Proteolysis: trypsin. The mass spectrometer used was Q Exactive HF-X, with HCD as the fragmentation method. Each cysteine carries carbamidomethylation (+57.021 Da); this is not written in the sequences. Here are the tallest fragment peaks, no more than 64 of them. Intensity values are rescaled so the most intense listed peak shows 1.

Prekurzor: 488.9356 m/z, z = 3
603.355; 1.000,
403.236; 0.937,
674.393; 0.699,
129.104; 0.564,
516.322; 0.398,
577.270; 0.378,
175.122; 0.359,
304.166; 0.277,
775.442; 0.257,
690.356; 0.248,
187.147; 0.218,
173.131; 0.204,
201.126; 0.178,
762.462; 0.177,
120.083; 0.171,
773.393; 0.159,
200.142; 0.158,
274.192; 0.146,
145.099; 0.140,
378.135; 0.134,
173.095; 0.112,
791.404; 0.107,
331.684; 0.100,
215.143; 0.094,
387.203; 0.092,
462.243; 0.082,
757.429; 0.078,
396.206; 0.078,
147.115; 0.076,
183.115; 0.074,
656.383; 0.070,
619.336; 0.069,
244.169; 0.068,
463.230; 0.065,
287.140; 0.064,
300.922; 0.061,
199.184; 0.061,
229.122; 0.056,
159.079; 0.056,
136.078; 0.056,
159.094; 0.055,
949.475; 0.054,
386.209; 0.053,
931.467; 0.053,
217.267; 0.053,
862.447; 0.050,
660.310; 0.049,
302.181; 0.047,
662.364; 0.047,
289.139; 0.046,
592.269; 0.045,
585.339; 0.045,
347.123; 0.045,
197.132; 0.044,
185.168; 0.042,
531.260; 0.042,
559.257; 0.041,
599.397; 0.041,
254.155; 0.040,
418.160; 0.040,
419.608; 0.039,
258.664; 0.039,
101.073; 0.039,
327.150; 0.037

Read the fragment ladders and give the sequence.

For the precursor at m/z 488.9356 in charge state 3+, the neutral mass is 1463.785 Da.

y ions: C-terminus first, starting mass water plus a proton (19.018):
y1 175.122: +156.104 = R
y2 304.166: +129.044 = E
y3 403.236: +99.070 = V
y4 516.322: +113.086 = L/I
y5 603.355: +87.033 = S
y6 674.393: +71.038 = A
y7 775.442: +101.049 = T
The gap from the last y ion to the whole peptide (MH+) is 689.35, which corresponds to a gap, left open

b ladder (N-terminus first), start = proton (1.007):
b2 200.142: +199.135 = tentatively A + K, order unknown
b4 462.243: +262.101 = tentatively D + F, order unknown
b5 577.270: +115.027 = D
b6 690.356: +113.086 = L/I
b7 791.404: +101.048 = T
b8 862.447: +71.043 = A
b9 949.475: +87.028 = S

These steps get as far as <gap 199.135><gap 262.101>DLTASLVER, leaving the gaps open. L stands for leucine or isoleucine, which have the same mass.

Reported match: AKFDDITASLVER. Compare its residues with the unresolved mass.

- AK: calculated 199.132, observed 199.135
- FD: calculated 262.095, observed 262.101
The peptide's calculated mass is 1463.762 Da.

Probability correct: 98%
Peak labels: {"imm. F": 120.083, "internal TA-CO": 145.099, "internal AS": 159.079, "internal TA": 173.095, "internal SL-CO": 173.131, "y1": 175.122, "b2-NH3": 183.115, "internal IT-CO": 187.147, "internal IT-H2O": 197.132, "b2": 200.142, "internal SL": 201.126, "internal IT": 215.143, "internal DI": 229.122, "y4++": 258.664, "y2-NH3": 287.140, "b5++": 289.139, "y5++": 302.181, "y2": 304.166, "internal FDD": 378.135, "y3-NH3": 386.209, "b7-H2O++": 387.203, "b7++": 396.206, "y3": 403.236, "b4": 462.243, "y4": 516.322, "b5-H2O": 559.257, "b5": 577.270, "y5-H2O": 585.339, "y5": 603.355, "y6-H2O": 656.383, "a6": 662.364, "y6": 674.393, "b6": 690.356, "y7-H2O": 757.429, "b7-H2O": 773.393, "y7": 775.442, "b7": 791.404, "b8": 862.447, "b9-H2O": 931.467, "b9": 949.475}